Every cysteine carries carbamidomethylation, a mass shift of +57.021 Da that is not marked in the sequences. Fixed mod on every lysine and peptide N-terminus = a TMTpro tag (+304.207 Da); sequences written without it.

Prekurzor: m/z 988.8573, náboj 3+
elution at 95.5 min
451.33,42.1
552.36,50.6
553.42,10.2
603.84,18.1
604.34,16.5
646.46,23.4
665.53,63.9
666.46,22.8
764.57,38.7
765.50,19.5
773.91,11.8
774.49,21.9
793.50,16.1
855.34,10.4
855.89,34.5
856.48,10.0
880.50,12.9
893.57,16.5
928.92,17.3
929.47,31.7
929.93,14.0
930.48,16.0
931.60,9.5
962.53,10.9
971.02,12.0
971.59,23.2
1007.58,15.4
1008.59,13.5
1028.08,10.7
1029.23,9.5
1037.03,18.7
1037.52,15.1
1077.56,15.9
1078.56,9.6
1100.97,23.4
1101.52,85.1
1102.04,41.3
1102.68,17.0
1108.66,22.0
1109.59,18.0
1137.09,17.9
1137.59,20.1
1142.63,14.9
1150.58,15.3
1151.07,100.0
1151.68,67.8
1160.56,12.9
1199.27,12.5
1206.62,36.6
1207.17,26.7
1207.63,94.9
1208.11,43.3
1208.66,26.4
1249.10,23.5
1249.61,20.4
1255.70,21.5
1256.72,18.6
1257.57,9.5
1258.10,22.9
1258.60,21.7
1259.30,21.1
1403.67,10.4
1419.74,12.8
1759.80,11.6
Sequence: VLEFHFEPNEYFTNEVLTK 0.99
Chemical formula: C127[13C]14H208N26[15N]4O39; Monoisotopic mass: 2963.5566 Da; Backbone bonds with an ion: 12 of 18; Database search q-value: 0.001; Taxon: Homo sapiens; Precursor neutral mass: 2963.550 Da; Termini: one end was not made by the enzyme; Residues whose order the peaks leave open: V1-E3, H5-F6, P8-Y11
Fragment assignments: 1101.52 (b15++), 665.53 (y3), 552.36 (y2), 451.33 (y1), 764.57 (y4), 1206.62 (b7), 855.89 (b11++), 1207.17 (b17++), 1249.10 (b18-NH3++ or b18-H2O++), 646.46 (b3), 1258.10 (b18++), 666.46 (y3 iso1), 1108.66 (y7), 1255.70 (y8), 765.50 (y4 iso1), 1256.72 (y8 iso1), 603.84 (b7++), 1109.59 (y7 iso1), 928.92 (b12++), 893.57 (y5), 793.50 (b4), 1077.56 (b6), 1007.58 (y6), 1150.58 (b16++), 1160.56 (y16++), 773.91 (b10++ or y16+++), 553.42 (y2 iso1), 1078.56 (b6 iso1)

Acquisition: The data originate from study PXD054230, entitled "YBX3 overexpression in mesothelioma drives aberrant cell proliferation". The sample under study is from Homo sapiens. OOPS (AGPC phase partition) interfaces and inputs solubilised in RapiGest, reduced, alkylated, trypsin digested, TMTpro labelled, high-pH reverse-phase fractionated; nano-LC C18 on Orbitrap Eclipse, DDA with TMT MS2/MS3. Recorded for this sample: material: cultured cells; mixed conditions: mesothelioma patient-derived cell lines 7T, 8T, 13T and healthy primary control cells. Proteolysis was carried out with trypsin. Fragmentation = CID. Low-resolution MS/MS; allow 0.5 m/z on fragment masses.